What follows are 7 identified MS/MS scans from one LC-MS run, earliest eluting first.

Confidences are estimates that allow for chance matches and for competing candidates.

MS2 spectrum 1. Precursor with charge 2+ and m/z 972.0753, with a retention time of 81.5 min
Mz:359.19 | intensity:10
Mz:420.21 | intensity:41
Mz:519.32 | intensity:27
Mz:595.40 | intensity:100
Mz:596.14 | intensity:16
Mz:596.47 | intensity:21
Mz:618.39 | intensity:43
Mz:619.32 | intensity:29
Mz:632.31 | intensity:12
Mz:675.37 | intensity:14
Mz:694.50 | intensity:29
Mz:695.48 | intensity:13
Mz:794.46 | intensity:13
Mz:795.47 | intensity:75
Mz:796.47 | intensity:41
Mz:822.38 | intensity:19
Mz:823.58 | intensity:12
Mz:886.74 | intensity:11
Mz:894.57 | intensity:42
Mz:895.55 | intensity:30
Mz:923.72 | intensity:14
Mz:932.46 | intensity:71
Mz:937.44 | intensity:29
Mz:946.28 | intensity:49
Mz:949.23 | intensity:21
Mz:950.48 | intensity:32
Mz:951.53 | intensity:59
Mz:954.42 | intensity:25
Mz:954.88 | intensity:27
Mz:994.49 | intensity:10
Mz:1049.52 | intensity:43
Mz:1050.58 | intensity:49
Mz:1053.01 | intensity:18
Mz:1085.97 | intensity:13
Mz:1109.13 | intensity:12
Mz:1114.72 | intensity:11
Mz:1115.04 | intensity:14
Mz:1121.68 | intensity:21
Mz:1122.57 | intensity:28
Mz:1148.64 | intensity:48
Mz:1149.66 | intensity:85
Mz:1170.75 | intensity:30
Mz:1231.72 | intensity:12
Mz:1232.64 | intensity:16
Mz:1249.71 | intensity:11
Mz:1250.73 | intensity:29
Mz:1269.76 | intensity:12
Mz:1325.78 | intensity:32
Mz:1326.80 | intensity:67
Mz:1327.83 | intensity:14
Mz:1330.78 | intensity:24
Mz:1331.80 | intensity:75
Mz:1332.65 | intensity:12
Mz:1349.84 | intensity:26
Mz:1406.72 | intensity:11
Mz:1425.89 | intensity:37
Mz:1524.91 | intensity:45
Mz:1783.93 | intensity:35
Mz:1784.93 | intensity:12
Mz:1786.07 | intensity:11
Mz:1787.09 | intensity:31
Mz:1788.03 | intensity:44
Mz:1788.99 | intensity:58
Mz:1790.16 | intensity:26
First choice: [TMTpro]-DVVGFQVVTVGSK[TMTpro], confident, 99%
Cleavages seen: 10 of 12 | Taxon: Streptomyces formicae
Assignments: 595.40 y3, 795.47 y5, 932.46 b6-H2O, 1148.64 b8, 618.39 b3, 1049.52 b7, 894.57 y6, 796.47 y5 isotope, 420.21 b1, 950.48 b6, 1325.78 y10, 895.55 y6 isotope, 1250.73 y9-H2O, 694.50 y4, 519.32 b2, 1330.78 b10-H2O, 1121.68 y8, 822.38 b5, 1232.64 b9-NH3, 675.37 b4, 695.48 y4 isotope, 794.46 a5, 1231.72 b9-H2O, 1406.72 y11-H2O, 1249.71 b9

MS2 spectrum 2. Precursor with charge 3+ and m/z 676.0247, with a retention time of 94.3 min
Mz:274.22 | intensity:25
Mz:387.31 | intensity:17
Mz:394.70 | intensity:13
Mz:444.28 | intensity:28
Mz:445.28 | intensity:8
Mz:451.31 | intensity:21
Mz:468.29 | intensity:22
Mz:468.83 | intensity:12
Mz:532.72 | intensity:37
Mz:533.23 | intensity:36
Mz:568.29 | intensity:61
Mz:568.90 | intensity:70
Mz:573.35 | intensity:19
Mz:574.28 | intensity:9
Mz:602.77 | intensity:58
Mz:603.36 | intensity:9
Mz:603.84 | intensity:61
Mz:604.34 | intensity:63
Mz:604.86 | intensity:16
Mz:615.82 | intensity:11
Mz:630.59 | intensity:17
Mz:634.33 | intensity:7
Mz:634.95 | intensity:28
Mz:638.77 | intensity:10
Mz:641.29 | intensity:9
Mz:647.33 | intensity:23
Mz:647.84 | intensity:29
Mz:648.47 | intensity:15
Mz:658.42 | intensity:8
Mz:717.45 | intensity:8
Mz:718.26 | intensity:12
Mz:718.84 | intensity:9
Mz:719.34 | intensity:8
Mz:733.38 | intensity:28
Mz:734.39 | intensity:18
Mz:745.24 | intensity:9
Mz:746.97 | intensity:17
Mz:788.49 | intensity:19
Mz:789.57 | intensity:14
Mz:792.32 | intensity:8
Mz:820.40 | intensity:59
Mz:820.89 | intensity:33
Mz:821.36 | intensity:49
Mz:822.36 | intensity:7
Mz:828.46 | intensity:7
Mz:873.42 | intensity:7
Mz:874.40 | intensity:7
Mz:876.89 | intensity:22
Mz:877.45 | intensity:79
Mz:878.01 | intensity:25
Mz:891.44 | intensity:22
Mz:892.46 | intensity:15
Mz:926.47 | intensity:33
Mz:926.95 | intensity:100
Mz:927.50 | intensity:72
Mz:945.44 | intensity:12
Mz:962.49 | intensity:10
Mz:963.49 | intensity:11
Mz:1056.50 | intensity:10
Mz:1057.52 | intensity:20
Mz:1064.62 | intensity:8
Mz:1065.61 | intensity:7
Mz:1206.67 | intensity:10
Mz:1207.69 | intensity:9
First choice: [TMTpro]-LAVEAFEAASC[Carbamidomethyl]EGLVR, fairly confident, 90%
Cleavages seen: 11 of 15 | Taxon: Streptomyces formicae
Assignments: 926.95 b15++, 604.34 b9++, 568.29 b8++, 820.40 y7, 820.89 b13++, 647.84 b10++, 444.28 y4, 733.38 y6, 274.22 y2, 891.44 y8, 876.89 b14++, 573.35 y5, 788.49 b5, 387.31 y3, 892.46 y8 isotope, 945.44 y9-NH3, 962.49 y9, 1206.67 b9, 1207.69 b9 isotope, 574.28 y5 isotope, 717.45 b4, 1064.62 b7, 445.28 y4 isotope, 874.40 y8-NH3, 873.42 y8-H2O

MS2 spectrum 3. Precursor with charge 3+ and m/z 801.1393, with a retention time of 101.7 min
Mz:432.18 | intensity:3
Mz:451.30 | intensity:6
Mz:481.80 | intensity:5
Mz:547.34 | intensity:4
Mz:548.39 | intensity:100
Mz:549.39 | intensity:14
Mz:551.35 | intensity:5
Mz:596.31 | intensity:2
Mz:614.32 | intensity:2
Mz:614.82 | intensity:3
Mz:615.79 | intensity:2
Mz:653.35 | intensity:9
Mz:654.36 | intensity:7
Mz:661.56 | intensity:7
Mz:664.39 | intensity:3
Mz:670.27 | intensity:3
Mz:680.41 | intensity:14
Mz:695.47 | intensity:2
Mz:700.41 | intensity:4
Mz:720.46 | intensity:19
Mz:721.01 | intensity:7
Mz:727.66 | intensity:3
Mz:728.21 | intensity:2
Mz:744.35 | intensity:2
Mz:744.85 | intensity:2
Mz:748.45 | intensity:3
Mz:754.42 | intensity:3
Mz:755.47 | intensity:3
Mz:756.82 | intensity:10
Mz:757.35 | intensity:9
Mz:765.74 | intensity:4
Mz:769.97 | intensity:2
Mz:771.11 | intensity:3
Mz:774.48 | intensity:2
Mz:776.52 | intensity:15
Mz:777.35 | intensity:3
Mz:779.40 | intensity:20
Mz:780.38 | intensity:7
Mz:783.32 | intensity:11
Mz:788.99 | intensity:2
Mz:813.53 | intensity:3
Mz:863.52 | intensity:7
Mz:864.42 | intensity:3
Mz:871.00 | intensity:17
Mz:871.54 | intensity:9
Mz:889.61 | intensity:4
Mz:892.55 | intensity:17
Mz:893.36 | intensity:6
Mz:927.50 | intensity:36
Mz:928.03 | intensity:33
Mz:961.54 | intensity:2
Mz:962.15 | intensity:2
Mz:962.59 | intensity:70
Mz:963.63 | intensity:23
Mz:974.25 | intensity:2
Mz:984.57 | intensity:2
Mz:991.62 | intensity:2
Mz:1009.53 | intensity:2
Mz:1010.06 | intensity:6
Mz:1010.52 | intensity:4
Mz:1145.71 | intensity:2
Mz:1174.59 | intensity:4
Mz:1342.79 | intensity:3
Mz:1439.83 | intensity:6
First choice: [TMTpro]-AGYGPLVPDPAGLLDLPK[TMTpro], confident, 99%
Cleavages seen: 11 of 17 | Taxon: Streptomyces formicae
Assignments: 548.39 y2, 962.59 b7, 927.50 b16++, 963.63 b7 isotope, 720.46 y11++, 871.00 b15++, 776.52 y4, 549.39 y2 isotope, 756.82 b13++, 653.35 b4, 863.52 b6, 661.56 y3, 451.30 y1, 1439.83 y11, 1174.59 b9, 889.61 y5, 700.41 b12++, 864.42 b6 isotope, 813.53 b14++, 777.35 y4 isotope, 769.97 y12++, 614.32 y9++, 596.31 b3

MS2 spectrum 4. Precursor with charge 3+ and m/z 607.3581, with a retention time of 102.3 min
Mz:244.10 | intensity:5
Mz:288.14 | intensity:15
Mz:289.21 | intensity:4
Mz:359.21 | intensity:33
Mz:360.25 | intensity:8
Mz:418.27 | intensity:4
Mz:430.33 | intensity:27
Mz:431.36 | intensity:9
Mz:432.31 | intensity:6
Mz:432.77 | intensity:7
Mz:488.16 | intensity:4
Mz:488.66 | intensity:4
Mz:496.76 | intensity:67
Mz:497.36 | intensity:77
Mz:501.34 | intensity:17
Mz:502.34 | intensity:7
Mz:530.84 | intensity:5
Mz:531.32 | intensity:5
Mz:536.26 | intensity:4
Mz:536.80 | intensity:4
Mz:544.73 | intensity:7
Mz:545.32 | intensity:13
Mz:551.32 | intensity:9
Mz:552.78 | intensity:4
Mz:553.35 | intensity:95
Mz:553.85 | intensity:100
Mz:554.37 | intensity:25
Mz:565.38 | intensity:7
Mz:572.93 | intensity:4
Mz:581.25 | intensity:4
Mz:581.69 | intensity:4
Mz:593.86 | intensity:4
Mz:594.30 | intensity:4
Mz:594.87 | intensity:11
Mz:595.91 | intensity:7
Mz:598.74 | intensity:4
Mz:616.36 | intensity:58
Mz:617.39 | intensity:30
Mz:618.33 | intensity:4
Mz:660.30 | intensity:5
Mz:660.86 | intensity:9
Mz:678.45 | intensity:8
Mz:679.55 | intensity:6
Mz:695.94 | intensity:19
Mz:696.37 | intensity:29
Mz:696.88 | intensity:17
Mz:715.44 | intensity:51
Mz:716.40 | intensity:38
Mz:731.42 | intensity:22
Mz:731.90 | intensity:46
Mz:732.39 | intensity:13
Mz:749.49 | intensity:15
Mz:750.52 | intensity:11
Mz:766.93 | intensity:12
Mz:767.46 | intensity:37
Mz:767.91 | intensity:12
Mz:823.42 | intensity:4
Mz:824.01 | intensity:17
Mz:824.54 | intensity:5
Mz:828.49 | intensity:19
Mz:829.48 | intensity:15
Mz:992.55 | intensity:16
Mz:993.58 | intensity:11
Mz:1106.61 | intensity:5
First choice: [TMTpro]-IFLANELVDAAALR, confident, 99%
Cleavages seen: 12 of 13 | Taxon: Streptomyces formicae
Assignments: 553.35 b7++, 496.76 b6++, 616.36 y6, 715.44 y7, 731.90 b11++, 359.21 y3, 617.39 y6 isotope, 696.37 b10++, 430.33 y4, 828.49 y8, 501.34 y5, 992.55 b6, 749.49 b4, 288.14 y2, 766.93 b12++, 993.58 b6 isotope, 431.36 y4 isotope, 660.86 b9++, 360.25 y3 isotope, 678.45 b3, 565.38 b2, 502.34 y5 isotope, 823.42 b13++, 536.26 y10++, 593.86 b8-H2O++, 418.27 b1

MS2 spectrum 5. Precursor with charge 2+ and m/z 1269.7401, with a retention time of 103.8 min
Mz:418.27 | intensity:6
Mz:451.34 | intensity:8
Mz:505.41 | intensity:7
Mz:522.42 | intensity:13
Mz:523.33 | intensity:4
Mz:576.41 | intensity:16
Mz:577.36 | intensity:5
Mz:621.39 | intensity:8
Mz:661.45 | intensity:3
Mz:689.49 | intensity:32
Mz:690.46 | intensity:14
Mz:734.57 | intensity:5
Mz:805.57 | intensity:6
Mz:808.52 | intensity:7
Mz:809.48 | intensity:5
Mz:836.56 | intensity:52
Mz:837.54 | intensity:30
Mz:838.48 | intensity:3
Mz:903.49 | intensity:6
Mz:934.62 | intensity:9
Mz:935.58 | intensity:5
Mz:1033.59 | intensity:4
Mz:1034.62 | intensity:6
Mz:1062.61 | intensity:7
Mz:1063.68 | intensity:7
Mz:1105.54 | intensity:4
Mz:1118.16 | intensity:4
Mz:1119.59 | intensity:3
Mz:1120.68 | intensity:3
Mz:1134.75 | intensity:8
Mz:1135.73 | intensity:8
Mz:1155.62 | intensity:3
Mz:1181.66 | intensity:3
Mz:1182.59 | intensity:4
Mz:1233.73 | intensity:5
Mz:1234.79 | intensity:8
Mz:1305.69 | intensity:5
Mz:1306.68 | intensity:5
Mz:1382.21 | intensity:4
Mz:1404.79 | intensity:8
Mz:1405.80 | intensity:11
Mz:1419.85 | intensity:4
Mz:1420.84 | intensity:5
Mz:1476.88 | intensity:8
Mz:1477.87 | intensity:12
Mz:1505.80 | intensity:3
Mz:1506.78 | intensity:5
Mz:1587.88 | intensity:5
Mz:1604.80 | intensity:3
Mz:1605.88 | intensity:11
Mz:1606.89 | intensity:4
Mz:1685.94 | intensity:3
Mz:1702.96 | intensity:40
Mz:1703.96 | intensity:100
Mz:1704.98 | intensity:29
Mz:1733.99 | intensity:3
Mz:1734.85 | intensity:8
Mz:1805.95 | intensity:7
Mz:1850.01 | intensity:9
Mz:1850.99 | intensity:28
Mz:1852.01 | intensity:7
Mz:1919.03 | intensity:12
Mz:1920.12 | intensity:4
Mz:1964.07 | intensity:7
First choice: [TMTpro]-LSALFPEGGEVTVEALVAK[TMTpro], confident, 99%
Cleavages seen: 16 of 18 | Taxon: Streptomyces formicae
Assignments: 836.56 b5, 1702.96 y14, 689.49 b4, 837.54 b5 isotope, 576.41 b3, 690.46 b4 isotope, 522.42 y2, 1477.87 a12, 1605.88 y13, 934.62 y6, 1850.01 y15, 1404.79 b11, 1476.88 y12, 621.39 y3, 1134.75 y8, 451.34 y1, 1062.61 b7, 808.52 a5, 805.57 y5, 1034.62 a7, 418.27 b1, 935.58 y6 isotope, 734.57 y4, 577.36 b3 isotope, 1233.73 y9, 1305.69 b10, 1033.59 y7, 523.33 y2 isotope, 1606.89 y13 isotope, 1419.85 y11, 661.45 a4, 1685.94 y14-NH3, 1119.59 b8, 1733.99 b14, 1604.80 b13, 1505.80 b12

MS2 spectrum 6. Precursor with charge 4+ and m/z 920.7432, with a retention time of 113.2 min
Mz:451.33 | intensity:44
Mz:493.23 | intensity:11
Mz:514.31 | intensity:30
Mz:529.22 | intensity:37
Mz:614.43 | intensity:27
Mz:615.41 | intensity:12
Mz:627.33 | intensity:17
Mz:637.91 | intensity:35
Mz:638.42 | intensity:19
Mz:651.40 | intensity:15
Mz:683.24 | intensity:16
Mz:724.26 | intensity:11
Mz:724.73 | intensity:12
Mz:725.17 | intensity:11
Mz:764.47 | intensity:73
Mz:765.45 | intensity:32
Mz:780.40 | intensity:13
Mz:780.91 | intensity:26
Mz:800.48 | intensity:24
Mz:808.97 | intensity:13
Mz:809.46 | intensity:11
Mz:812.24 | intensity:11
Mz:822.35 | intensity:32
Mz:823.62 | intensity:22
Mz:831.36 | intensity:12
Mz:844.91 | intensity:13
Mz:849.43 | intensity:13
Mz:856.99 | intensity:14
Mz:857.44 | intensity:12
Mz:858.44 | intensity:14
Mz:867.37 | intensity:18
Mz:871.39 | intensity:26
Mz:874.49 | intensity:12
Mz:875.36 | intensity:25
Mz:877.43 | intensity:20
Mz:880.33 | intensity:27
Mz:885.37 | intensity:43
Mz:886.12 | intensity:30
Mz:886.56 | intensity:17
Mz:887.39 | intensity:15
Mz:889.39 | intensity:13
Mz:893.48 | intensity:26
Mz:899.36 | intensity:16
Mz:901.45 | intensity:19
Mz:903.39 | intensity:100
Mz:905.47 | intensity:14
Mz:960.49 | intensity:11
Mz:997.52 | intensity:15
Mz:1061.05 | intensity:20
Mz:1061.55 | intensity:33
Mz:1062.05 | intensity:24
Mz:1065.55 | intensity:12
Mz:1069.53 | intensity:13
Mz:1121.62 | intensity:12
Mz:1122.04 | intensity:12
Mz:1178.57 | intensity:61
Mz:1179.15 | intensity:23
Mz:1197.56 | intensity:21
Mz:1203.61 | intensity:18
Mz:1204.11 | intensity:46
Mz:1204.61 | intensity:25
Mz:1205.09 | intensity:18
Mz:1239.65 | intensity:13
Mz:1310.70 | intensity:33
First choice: [TMTpro]-AGFALPVDQAGDIGAIAEGALLGAYSFDAYK[TMTpro], fairly confident, 90%
Cleavages seen: 13 of 30 | Taxon: Streptomyces formicae
Assignments: 764.47 b5, 1178.57 b22++, 1204.11 y21++, 451.33 y1, 637.91 b10++, 1061.55 y18++, 765.45 b5 isotope, 614.43 y2, 800.48 y4, 1197.56 y7, 997.52 y16++, 651.40 b4, 1239.65 y22++, 1065.55 b20++, 1121.62 b21++, 615.41 y2 isotope

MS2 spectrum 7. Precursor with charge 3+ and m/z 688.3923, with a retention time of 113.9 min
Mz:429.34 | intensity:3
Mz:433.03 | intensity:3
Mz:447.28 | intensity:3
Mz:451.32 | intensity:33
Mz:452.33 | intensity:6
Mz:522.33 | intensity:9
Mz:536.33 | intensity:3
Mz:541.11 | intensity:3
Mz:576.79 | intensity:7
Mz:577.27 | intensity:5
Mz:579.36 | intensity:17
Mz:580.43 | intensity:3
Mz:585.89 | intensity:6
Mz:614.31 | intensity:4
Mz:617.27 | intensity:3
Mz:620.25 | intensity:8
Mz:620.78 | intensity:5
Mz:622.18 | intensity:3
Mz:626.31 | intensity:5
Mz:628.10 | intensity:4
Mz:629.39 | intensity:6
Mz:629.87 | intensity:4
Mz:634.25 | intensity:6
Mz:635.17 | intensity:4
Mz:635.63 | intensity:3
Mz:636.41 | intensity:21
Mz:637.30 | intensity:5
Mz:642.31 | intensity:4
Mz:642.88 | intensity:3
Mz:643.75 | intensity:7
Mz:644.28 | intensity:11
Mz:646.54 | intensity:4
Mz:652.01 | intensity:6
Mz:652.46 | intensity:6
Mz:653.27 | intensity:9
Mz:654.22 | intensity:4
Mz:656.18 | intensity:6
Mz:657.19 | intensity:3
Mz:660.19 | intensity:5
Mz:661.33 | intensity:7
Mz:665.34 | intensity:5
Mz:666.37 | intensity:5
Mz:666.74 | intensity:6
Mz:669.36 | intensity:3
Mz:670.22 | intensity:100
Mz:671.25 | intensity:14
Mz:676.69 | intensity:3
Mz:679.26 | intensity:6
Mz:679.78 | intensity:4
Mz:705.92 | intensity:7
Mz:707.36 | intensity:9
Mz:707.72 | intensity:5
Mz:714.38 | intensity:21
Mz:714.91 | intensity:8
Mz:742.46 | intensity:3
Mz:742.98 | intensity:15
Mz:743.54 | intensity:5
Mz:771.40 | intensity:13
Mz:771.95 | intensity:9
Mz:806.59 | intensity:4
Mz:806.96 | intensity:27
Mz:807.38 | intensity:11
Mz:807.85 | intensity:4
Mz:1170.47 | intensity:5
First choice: [TMTpro]-TYISTGGSVSVAGGAK[TMTpro], fairly confident, 90%
Cleavages seen: 6 of 15 | Taxon: Streptomyces formicae
Assignments: 670.22 b11-H2O++, 451.32 y1, 806.96 b15++, 636.41 y4, 714.38 b12++, 579.36 y3, 742.98 b13++, 771.40 b14++, 707.36 y5, 522.33 y2, 620.25 b10-H2O++, 452.33 y1 isotope, 637.30 y4 isotope, 806.59 y6, 580.43 y3 isotope

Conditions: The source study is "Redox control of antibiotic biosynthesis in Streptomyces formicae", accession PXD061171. Organism of origin: Streptomyces formicae. Conditions of this sample: material: whole-cell biomass; medium: SFM agar; time: 5 days growth. Proteins were digested with trypsin. The instrument in this experiment was Orbitrap Eclipse; ions were fragmented by CID. The fragment scans are low resolution (about ±0.5 m/z).